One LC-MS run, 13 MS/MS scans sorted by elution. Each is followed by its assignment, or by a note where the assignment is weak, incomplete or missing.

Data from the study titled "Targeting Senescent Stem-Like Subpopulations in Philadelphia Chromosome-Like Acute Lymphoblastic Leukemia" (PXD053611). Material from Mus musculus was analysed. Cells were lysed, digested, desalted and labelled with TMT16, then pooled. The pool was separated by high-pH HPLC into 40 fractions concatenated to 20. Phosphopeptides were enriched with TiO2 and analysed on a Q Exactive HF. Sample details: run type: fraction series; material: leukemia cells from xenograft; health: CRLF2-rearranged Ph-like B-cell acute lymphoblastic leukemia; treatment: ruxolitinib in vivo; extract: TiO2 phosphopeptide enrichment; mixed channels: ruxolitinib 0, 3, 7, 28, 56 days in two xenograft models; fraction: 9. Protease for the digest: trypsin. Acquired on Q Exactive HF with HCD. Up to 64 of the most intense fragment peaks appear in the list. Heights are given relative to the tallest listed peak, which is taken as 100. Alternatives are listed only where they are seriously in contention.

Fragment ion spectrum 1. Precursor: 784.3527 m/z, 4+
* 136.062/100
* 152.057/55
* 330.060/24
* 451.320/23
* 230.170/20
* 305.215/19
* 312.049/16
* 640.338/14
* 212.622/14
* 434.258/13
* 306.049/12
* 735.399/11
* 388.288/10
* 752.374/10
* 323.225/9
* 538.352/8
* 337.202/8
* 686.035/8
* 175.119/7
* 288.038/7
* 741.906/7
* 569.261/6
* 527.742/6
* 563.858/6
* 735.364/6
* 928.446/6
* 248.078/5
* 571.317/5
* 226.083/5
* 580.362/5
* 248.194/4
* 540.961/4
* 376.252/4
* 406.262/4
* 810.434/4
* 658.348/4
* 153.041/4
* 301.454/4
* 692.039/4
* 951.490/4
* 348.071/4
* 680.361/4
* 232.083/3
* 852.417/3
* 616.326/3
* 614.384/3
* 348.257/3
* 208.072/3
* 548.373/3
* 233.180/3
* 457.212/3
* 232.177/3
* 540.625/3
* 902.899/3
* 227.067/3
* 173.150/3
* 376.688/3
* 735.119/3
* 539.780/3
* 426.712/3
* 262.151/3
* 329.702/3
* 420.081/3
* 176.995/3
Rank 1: (+304.21)-EHS(+79.97)PDSDTYHS(+79.97)GDDK(+304.21)NEK(+304.21) with an M+1 precursor - 0.75; else (+304.21)-EHSPDS(+79.97)DTYHS(+79.97)GDDK(+304.21)NEK(+304.21) with an M+1 precursor - 0.15
The fragments leave the site open.
Fragment matches for the leading candidate:
- y1, 451.320
- y2, 580.362
- y4^2, 563.858
- b1, 434.258
- b2, 571.317
- y8-H3PO4^2, 741.906
- y9-H3PO4^2, 810.434
- b3-H3PO4, 640.338
- b5-H3PO4, 852.417
- b5-H3PO4^2, 426.712
- b7-H3PO4^2, 527.742
- a1, 406.262
- whole tag, 305.215

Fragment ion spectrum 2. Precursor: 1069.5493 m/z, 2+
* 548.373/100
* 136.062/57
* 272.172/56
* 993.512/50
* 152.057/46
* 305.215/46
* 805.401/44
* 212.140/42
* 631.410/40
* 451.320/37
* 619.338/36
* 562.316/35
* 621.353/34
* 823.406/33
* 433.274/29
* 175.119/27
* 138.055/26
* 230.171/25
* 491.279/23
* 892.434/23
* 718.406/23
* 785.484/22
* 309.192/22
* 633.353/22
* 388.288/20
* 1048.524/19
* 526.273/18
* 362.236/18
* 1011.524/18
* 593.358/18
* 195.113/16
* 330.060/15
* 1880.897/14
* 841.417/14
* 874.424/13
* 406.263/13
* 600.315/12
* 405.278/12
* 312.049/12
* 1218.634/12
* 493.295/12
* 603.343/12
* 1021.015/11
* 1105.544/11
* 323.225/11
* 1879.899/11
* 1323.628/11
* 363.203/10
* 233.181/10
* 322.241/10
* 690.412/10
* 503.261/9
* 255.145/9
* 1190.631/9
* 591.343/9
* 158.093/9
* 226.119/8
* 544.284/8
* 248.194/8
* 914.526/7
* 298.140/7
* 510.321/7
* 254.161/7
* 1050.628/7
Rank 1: (+304.21)-QEAGDSPPPAPGT(+79.97)PK(+304.21) with an M+1 precursor - 0.99
Fragment matches:
- y1, 451.320
- y2, 548.373
- b1, 433.274
- b2, 562.316
- b3, 633.353
- b5, 805.401
- b6, 892.434
- y3-H3PO4, 631.410
- y5-H3PO4, 785.484
- y8-H3PO4, 1050.628
- b6-H2O, 874.424
- a1, 405.278
- APG internal, 226.119
- PPPA internal, 363.203
- whole tag, 305.215

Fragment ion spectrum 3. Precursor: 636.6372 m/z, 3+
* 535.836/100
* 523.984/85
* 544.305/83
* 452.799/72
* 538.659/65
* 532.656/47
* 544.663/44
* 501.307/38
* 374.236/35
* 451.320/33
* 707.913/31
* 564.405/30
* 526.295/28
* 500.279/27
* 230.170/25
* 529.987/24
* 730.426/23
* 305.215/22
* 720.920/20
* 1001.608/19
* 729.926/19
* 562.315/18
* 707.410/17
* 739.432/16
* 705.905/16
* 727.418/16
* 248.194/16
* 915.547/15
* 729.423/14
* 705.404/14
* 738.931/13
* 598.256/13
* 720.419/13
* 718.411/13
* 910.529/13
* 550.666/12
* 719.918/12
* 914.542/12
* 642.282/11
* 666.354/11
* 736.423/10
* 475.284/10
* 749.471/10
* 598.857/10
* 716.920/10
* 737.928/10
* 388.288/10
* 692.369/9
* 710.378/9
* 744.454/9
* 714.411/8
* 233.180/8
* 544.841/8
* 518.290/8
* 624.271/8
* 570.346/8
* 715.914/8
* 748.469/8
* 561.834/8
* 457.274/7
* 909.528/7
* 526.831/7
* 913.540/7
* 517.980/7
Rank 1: (+304.21)-S(+79.97)TS(+79.97)PS(+79.97)PSRLK(+304.21) - 0.35; else (+304.21)-ST(+79.97)S(+79.97)PS(+79.97)PSRLK(+304.21) - 0.10
The fragments leave the site open.
Fragment matches for the leading candidate:
- y1, 451.320
- y2, 564.405
- y5^2, 452.799
- y7-H3PO4^2, 535.836
- b2-H3PO4, 475.284
- b3-H3PO4, 642.282
- whole tag, 305.215

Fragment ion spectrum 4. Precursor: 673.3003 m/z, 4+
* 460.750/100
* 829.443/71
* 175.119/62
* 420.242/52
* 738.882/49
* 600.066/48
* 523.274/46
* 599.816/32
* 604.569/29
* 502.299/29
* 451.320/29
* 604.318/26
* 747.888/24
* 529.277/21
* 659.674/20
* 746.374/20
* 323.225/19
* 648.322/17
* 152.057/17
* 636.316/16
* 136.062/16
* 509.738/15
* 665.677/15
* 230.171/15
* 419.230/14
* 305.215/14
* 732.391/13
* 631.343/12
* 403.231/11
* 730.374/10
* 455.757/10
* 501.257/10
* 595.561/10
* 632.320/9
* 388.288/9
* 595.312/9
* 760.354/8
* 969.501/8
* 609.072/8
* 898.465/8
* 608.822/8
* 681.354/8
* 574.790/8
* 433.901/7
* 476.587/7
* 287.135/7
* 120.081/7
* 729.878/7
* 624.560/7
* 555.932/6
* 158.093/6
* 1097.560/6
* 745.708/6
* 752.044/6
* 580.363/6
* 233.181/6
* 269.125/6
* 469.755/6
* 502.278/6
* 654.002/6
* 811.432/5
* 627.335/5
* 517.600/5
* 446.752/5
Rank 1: (+304.21)-DFNRT(+79.97)PGS(+79.97)RQAS(+79.97)PTEVVER - 0.98
Fragment matches:
- y1, 175.119
- y3, 403.231
- y4, 502.299
- y5, 631.343
- y6, 732.391
- y7, 829.443
- b1, 420.242
- b3, 681.354
- b4^2, 419.230
- b5^2, 509.738
- y1-NH3, 158.093
- y2-NH3, 287.135
- y7-H2O, 811.432
- y8-H3PO4, 898.465
- y9-H3PO4, 969.501
- y10-H3PO4, 1097.560
- y11-H3PO4^2, 627.335
- b5-H3PO4^2, 460.750
- imm. F, 120.081
- whole tag, 305.215

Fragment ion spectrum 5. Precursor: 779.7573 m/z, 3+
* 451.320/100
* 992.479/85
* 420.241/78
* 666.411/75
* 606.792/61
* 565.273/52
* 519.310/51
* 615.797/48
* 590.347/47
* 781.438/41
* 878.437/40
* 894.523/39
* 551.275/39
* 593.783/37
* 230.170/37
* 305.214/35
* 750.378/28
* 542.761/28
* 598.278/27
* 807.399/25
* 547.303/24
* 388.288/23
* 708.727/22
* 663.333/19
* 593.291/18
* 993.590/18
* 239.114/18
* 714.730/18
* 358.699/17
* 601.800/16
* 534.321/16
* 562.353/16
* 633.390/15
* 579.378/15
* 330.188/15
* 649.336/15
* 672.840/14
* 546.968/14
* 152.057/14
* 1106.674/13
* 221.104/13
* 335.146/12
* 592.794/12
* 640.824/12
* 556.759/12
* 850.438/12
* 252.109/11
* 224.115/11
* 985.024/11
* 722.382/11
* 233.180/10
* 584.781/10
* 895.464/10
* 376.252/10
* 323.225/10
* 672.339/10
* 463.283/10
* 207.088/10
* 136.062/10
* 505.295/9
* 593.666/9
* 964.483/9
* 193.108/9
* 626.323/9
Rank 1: [+304.2071]-DVAC[+58.0055]GANHTLVLDSQK[+304.2071] - 0.90
Fragment matches:
- y1, 451.320
- y2, 579.378
- y3, 666.411
- y4, 781.438
- y5, 894.523
- y6, 993.590
- y7, 1106.674
- b1, 420.241
- b2, 519.310
- b3, 590.347
- b8-H2O^2, 556.759
- a3, 562.353
- whole tag, 305.214

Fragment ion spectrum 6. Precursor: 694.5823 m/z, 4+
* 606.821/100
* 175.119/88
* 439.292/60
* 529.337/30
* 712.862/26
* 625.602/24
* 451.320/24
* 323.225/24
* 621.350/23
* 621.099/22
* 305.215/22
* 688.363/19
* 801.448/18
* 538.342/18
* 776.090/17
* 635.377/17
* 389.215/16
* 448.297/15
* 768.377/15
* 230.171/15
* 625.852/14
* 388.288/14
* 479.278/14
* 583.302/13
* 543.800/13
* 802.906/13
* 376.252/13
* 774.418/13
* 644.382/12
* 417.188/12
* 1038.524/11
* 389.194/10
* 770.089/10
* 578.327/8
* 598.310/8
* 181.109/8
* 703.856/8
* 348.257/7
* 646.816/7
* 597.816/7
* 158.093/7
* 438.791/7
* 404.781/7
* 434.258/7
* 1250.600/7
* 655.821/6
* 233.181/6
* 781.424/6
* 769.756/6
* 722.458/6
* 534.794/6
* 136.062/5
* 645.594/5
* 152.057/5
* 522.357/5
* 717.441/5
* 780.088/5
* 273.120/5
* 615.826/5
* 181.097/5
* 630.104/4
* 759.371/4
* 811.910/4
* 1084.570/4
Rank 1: (+304.21)-AK(+304.21)S(+79.97)PT(+79.97)PDGS(+79.97)ERIGLEVDR - 0.95
Fragment matches:
- y1, 175.119
- y3, 389.215
- y6, 688.363
- y7, 801.448
- y8^2, 479.278
- y9^2, 543.800
- b1, 376.252
- b2^2, 404.781
- y1-NH3, 158.093
- y2-NH3, 273.120
- y9-H2O^2, 534.794
- y11-H3PO4^2, 606.821
- b3-H3PO4^2, 439.292
- b5-H3PO4^2, 578.327
- a1, 348.257
- whole tag, 305.215

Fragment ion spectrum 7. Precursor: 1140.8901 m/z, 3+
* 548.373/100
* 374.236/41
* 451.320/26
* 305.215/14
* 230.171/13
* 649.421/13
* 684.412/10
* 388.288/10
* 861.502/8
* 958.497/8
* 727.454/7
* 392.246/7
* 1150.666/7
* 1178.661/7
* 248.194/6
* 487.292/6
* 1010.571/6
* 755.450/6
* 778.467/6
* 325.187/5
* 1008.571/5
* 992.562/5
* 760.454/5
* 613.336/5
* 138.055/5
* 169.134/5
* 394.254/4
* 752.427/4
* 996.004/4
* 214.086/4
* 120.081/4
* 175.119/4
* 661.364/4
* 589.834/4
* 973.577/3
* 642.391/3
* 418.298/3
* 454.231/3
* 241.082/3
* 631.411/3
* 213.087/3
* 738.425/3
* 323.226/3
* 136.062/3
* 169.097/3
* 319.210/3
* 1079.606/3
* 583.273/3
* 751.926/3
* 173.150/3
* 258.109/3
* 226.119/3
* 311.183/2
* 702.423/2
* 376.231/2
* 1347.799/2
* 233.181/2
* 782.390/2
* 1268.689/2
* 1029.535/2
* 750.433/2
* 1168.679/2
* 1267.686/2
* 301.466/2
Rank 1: (+304.21)-SPGRAPGT(+79.97)PAPVQEENDSTAFM(+15.99)ETPK(+304.21) with an M+2 precursor - 0.45; else (+304.21)-S(+79.97)PGRAPGTPAPVQEENDSTAFM(+15.99)ETPK(+304.21) with an M+2 precursor - 0.45
The fragments leave the site open.
Fragment matches for the leading candidate:
- y1, 451.320
- y2, 548.373
- y3, 649.421
- y4, 778.467
- b1, 392.246
- b4, 702.423
- y3-H2O, 631.411
- y4-H2O, 760.454
- y5-CH4SO, 861.502
- y6-CH4SO, 1008.571
- y7-CH4SO, 1079.606
- y9-CH4SO, 1267.686
- b4-H2O, 684.412
- b5-H2O, 755.450
- b8-H3PO4, 1010.571
- b10-H3PO4, 1178.661
- b10-H3PO4^2, 589.834
- b13-H3PO4^2, 751.926
- AP internal, 169.097
- APG internal, 226.119
- QE internal, 258.109
- PGR internal, 311.183
- PVQ internal, 325.187
- PVQE internal, 454.231
- PVQEE internal, 583.273
- imm. F, 120.081
- whole tag, 305.215
- b13-H3PO4^2 M+1, 752.427
- y9-CH4SO M+1, 1268.689

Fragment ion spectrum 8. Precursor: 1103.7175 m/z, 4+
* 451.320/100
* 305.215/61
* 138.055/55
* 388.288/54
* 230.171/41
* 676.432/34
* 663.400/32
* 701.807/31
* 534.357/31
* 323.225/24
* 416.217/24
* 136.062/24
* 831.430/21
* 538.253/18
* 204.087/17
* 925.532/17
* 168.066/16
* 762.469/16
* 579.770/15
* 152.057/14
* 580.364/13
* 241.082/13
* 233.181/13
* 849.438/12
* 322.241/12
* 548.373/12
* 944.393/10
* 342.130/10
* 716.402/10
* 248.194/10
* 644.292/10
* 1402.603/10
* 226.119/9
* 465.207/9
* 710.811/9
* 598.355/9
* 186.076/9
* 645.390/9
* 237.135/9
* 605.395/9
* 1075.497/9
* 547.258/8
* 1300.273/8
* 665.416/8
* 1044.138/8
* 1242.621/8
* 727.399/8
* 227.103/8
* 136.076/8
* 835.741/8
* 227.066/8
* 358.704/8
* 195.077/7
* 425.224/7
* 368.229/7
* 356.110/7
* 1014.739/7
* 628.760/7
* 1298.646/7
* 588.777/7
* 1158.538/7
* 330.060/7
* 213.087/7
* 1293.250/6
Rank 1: (+304.21)-GRES(+79.97)DEDTEDAS(+79.97)ETDLAK(+304.21)HDEEDY(+79.97)VEM(+15.99)K(+304.21) - 0.30; else (+304.21)-GRES(+79.97)DEDTEDAS(+79.97)ET(+79.97)DLAK(+304.21)HDEEDYVEM(+15.99)K(+304.21) - 0.30; else (+304.21)-GRES(+79.97)DEDTEDASET(+79.97)DLAK(+304.21)HDEEDY(+79.97)VEM(+15.99)K(+304.21) - 0.20
The fragments leave the site open.
Fragment matches for the leading candidate:
- y1, 451.320
- y2, 598.355
- y3, 727.399
- b5^2, 465.207
- y2-CH4SO, 534.357
- y3-CH4SO, 663.400
- y4-CH4SO, 762.469
- b4-H3PO4, 716.402
- b4-H3PO4^2, 358.704
- b5-H3PO4, 831.430
- b5-H3PO4^2, 416.217
- b7-H3PO4, 1075.497
- b7-H3PO4^2, 538.253
- b8-H3PO4^2, 588.777
- b8-H2O^2, 628.760
- b10-H3PO4^2, 710.811
- imm. Y, 136.076
- whole tag, 305.215

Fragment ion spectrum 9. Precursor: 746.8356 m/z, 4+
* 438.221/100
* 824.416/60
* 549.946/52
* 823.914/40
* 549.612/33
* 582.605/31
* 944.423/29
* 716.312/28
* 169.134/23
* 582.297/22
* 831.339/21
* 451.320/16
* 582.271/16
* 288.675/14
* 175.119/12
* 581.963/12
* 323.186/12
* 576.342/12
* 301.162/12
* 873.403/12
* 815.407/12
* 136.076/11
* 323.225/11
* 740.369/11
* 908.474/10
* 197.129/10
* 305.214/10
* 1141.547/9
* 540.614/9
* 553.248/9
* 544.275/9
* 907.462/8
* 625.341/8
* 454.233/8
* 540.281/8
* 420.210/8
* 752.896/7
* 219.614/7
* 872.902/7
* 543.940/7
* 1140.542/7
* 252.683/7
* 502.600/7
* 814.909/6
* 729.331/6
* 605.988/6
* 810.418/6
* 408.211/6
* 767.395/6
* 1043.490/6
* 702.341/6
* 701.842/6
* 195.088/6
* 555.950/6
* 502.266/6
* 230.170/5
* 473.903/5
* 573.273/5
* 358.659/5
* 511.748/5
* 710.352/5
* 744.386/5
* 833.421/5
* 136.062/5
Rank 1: (+304.21)-RDS(+79.97)FDDRGPSLNPVLDYDHGS(+79.97)R with an M+2 precursor - 0.75
Fragment matches:
- y1, 175.119
- b2, 576.342
- b2^2, 288.675
- b12^2, 872.902
- b12^3, 582.271
- y3-H3PO4, 301.162
- y4-H3PO4, 438.221
- y4-H3PO4^2, 219.614
- y5-H3PO4, 553.248
- y6-H3PO4, 716.312
- y6-H3PO4^2, 358.659
- y7-H3PO4, 831.339
- y8-H3PO4, 944.423
- y9-H3PO4, 1043.490
- y10-H3PO4, 1140.542
- b3-H3PO4^2, 323.186
- b5-H3PO4, 907.462
- b5-H3PO4^2, 454.233
- b6-H3PO4^2, 511.748
- b10-H3PO4^2, 710.352
- b12-H3PO4^2, 823.914
- PV-CO internal, 169.134
- HG internal, 195.088
- PV internal, 197.129
- imm. Y, 136.076
- whole tag, 305.214
- b12^3 M+1, 582.605
- b12-H3PO4^2 M+1, 824.416
- b12^2 M+1, 873.403
- y10-H3PO4 M+1, 1141.547

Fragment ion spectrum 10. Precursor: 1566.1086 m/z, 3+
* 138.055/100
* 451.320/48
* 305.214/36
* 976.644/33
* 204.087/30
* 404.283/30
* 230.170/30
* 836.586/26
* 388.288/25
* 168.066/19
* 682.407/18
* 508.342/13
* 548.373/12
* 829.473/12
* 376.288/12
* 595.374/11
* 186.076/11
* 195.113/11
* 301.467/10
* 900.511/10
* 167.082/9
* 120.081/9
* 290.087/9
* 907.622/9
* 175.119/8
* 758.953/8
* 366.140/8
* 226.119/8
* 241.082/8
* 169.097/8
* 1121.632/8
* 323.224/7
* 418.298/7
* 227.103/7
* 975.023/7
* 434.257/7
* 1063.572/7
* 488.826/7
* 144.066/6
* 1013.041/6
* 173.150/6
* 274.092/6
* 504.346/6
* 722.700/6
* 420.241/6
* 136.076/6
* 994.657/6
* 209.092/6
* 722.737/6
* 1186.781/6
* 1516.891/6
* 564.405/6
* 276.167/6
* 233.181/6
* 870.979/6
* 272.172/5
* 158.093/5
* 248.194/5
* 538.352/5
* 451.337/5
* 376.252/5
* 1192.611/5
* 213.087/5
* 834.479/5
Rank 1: (+304.21)-VK(+304.21)AS(+79.97)PITNDGEDEFVPS(+79.97)DGLDK(+304.21)DEYAFSSGK(+304.21) with an M+2 precursor - 0.90
Fragment matches:
- y1, 451.320
- y2, 508.342
- y3, 595.374
- y4, 682.407
- y5, 829.473
- y6, 900.511
- y7, 1063.572
- y8, 1192.611
- y13^2, 1013.041
- b1, 404.283
- b2, 836.586
- b3, 907.622
- b4-H3PO4, 976.644
- b4-H3PO4^2, 488.826
- b6-H3PO4, 1186.781
- b9-H3PO4, 1516.891
- b9-H3PO4^2, 758.953
- a1, 376.288
- imm. F, 120.081
- imm. Y, 136.076
- whole tag, 305.214

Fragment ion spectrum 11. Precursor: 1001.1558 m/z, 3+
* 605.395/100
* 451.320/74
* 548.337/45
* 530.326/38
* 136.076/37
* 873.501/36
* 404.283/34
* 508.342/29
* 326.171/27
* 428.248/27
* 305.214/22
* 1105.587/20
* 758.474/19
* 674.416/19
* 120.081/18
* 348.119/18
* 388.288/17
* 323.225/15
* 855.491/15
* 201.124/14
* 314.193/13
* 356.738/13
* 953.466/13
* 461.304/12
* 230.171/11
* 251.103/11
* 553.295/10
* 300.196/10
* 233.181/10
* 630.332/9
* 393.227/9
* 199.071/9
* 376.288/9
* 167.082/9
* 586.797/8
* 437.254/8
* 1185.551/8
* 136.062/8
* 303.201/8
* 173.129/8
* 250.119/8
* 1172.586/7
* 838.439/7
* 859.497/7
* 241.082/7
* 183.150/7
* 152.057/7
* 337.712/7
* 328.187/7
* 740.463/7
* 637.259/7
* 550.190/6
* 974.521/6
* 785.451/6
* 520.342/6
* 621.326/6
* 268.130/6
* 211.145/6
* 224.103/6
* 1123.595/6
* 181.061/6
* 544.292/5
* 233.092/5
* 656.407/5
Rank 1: (+304.21)-VGS(+79.97)PLDYSLVDLPSTNGQS(+79.97)PGK(+304.21) with an M+2 precursor - 0.75
Fragment matches:
- y1, 451.320
- y2, 508.342
- y3, 605.395
- y3^2, 303.201
- b1, 404.283
- b2, 461.304
- b5, 838.439
- b6, 953.466
- y4-H3PO4, 674.416
- y4-H3PO4^2, 337.712
- y6-H3PO4, 859.497
- b3-H3PO4, 530.326
- b5-H3PO4, 740.463
- b6-H3PO4, 855.491
- b8-H3PO4, 1105.587
- b8-H2O, 1185.551
- a1, 376.288
- SL-CO internal, 173.129
- PL-CO internal, 183.150
- SL internal, 201.124
- PL internal, 211.145
- YS-H2O internal, 233.092
- YS internal, 251.103
- PLD internal, 326.171
- LVD internal, 328.187
- imm. Y, 136.076
- whole tag, 305.214

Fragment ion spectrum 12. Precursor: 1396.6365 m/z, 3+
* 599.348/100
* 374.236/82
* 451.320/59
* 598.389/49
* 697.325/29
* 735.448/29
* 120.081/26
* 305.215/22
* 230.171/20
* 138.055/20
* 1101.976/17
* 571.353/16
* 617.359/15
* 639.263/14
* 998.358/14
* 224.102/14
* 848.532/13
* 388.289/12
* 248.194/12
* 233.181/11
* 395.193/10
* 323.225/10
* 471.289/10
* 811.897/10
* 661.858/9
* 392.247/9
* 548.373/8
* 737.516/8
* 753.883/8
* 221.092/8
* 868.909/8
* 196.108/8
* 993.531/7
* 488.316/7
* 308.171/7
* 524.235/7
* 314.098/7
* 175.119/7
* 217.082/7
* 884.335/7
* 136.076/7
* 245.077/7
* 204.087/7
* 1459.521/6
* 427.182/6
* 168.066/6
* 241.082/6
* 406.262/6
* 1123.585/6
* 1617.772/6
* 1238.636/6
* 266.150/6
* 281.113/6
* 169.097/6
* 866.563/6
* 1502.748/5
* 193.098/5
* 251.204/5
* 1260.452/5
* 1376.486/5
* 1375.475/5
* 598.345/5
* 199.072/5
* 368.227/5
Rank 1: [+304.2071]-S[+79.9663]PQPPAEEDEDDFDDTLVAIDTYNC[+58.0055]DLHFK[+304.2071] with an M+2 precursor - 0.90
Fragment matches:
- y1, 451.320
- y2, 598.389
- y3, 735.448
- y3^2, 368.227
- y4, 848.532
- b3, 697.325
- b2-H3PO4, 471.289
- b3-H3PO4, 599.348
- b7-H3PO4, 993.531
- PA internal, 169.097
- DT-H2O internal, 199.072
- DT internal, 217.082
- ED internal, 245.077
- PPA internal, 266.150
- PPAE internal, 395.193
- PAEE internal, 427.182
- PPAEE internal, 524.235
- PPAEED internal, 639.263
- imm. F, 120.081
- imm. Y, 136.076
- whole tag, 305.215

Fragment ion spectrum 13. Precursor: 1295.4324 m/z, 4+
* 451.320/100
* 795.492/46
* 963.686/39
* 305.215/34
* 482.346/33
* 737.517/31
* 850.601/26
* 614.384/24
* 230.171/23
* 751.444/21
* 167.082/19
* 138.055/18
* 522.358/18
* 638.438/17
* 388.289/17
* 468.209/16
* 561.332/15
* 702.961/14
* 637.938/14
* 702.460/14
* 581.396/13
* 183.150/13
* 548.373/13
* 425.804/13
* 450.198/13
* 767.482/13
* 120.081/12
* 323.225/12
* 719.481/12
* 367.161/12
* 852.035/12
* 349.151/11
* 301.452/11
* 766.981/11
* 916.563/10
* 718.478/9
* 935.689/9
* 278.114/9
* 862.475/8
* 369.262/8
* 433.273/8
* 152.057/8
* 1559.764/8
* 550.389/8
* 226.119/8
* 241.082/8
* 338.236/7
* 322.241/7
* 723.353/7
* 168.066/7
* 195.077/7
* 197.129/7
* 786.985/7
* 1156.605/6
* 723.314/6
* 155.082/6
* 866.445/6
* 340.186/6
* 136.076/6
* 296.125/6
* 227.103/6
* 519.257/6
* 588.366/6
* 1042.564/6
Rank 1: [+304.2071]-K[+304.2071]IIPTLEEGLQLPS[+79.9663]PTATSQLPLESDAVEC[+58.0055]LNYQHYK[+304.2071] with an M+2 precursor - 0.45; else [+304.2071]-K[+304.2071]IIPTLEEGLQLPSPTATSQLPLES[+79.9663]DAVEC[+58.0055]LNYQHYK[+304.2071] with an M+2 precursor - 0.10; else [+304.2071]-K[+304.2071]IIPTLEEGLQLPSPTATS[+79.9663]QLPLESDAVEC[+58.0055]LNYQHYK[+304.2071] with an M+2 precursor - 0.10; else [+304.2071]-K[+304.2071]IIPTLEEGLQLPSPT[+79.9663]ATSQLPLESDAVEC[+58.0055]LNYQHYK[+304.2071] with an M+2 precursor - 0.05
The fragments leave the site open.
Fragment matches for the leading candidate:
- y1, 451.320
- y2, 614.384
- y3, 751.444
- y5, 1042.564
- y6, 1156.605
- b1, 737.517
- b1^2, 369.262
- b2, 850.601
- b2^2, 425.804
- b3, 963.686
- b3^2, 482.346
- b5^2, 581.396
- b6^2, 637.938
- b7^2, 702.460
- b8^2, 766.981
- b9^2, 795.492
- b10^2, 852.035
- y4-NH3, 862.475
- b4-NH3^2, 522.358
- b9-NH3^2, 786.985
- a3, 935.689
- NY internal, 278.114
- PLE internal, 340.186
- LNYQ internal, 519.257
- imm. Y, 136.076
- whole tag, 305.215
- b6^2 M+1, 638.438
- b7^2 M+1, 702.961
- b8^2 M+1, 767.482